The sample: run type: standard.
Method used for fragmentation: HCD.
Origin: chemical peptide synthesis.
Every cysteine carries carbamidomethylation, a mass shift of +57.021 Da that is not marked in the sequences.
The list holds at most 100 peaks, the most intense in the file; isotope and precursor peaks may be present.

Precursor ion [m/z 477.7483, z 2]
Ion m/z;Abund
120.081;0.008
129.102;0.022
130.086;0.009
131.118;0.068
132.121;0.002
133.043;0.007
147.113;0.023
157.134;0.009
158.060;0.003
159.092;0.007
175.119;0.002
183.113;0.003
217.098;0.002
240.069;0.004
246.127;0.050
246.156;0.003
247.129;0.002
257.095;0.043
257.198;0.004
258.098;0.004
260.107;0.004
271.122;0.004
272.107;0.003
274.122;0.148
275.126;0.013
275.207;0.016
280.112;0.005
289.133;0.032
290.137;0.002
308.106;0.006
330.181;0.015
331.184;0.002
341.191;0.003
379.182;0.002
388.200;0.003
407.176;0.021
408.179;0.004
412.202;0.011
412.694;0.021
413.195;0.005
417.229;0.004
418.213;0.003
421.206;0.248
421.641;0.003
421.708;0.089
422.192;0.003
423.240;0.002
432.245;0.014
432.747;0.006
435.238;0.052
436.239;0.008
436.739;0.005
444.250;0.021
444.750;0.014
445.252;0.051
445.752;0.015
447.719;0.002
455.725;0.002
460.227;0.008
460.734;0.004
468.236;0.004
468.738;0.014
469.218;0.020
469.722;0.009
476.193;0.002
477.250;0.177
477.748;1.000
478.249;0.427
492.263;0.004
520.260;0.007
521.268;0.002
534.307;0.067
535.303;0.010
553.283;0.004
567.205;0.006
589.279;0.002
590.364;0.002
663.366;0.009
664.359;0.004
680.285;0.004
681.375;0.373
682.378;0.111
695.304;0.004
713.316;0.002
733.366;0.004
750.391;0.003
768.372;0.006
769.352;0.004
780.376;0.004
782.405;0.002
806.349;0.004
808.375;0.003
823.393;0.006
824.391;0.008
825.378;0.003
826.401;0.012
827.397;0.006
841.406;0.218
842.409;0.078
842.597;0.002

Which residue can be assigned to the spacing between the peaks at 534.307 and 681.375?
A gap of 147.068 fits phenylalanine (F), residue mass 147.068.

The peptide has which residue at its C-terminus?
Residue: lysine (K).

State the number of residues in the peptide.
Its length is 7 residues.

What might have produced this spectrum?
1. ICFVCKK (very high, 99%)

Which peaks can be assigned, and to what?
[(477.748, "parent²⁺"), (478.249, "parent²⁺ M+1"), (681.375, "y5"), (421.206, "y6²⁺"), (841.406, "y6"), (274.122, "b2"), (682.378, "y5 M+1"), (421.708, "y6²⁺ M+1"), (842.409, "y6 M+1"), (534.307, "y4"), (435.238, "y3"), (246.127, "a2"), (289.133, "int(CK)"), (147.113, "y1"), (129.102, "y1-H2O"), (412.694, "y6-NH3²⁺"), (407.176, "int(CFV)"), (275.207, "y2"), (468.738, "parent-H2O²⁺"), (275.126, "b2 M+1"), (130.086, "y1-NH3"), (120.081, "Imm-F"), (436.239, "y3 M+1"), (520.260, "b4"), (133.043, "Imm-C(cam)"), (567.205, "int(CFVC)"), (308.106, "int(CF)"), (280.112, "int(CF-CO)"), (413.195, "y6-NH3²⁺ M+1"), (260.107, "int(VC)"), (417.229, "y3-H2O"), (257.198, "y2-H2O"), (680.285, "b5"), (492.263, "a4"), (408.179, "int(CFV) M+1"), (418.213, "y3-NH3"), (388.200, "int(VCK)"), (341.191, "y5²⁺"), (247.129, "a2 M+1"), (521.268, "b4 M+1"), (290.137, "int(CK) M+1")]

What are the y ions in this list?
y1, y2, y3, y4, y5 and y6.

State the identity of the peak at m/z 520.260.
The ion b4 accounts for m/z 520.260: the first 4 residues (ICFV), charge 1+.